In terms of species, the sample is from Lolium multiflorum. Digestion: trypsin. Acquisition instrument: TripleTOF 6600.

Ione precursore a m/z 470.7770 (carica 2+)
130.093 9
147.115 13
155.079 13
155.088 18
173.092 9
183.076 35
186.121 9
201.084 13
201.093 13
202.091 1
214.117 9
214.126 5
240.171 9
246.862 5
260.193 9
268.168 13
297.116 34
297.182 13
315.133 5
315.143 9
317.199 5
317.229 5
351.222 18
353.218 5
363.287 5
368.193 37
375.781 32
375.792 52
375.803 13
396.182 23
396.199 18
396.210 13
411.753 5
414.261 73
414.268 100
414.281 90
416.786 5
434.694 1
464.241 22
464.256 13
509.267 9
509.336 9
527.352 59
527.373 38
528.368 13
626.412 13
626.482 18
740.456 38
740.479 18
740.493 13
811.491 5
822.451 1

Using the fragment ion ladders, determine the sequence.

The 2+ precursor ion, m/z 470.7770, has neutral mass 939.539 Da.

y series | from C-terminus | start H2O + H+ (19.018):
y1 147.115: +128.097 = K
y2 260.193: +113.078 = L/I
y4 414.268: +154.075 = possibly G + P
y5 527.352: +113.084 = L/I
y6 626.412: +99.060 = V
y7 740.456: +114.044 = N
y8 811.491: +71.035 = A
What remains between the final y ion and the whole peptide (MH+)? 129.06 = E

For the b series, read from the N-terminus and start from a proton (1.007):
b2 201.084: +200.077 = possibly A + E, or C + P
b3 315.133: +114.049 = N

Combined: EANVL<154.075>LK. These steps give only the mass of each gap. I and L are not distinguished.

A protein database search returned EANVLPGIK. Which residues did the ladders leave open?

154.075 = PG (calculated 154.074)
Calculated mass 939.539 Da; observed 939.539 Da.

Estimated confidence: high, 99%
What each peak is: 414.268 = y4; 527.352 = y5; 740.456 = y7; 183.076 = b2-18; 297.116 = b3-18; 396.182 = b4-18; 147.115 = y1; 201.084 = b2; 626.412 = y6; 173.092 = a2; 260.193 = y2; 509.267 = b5-18; 315.133 = b3; 811.491 = y8; 202.091 = b2 isotope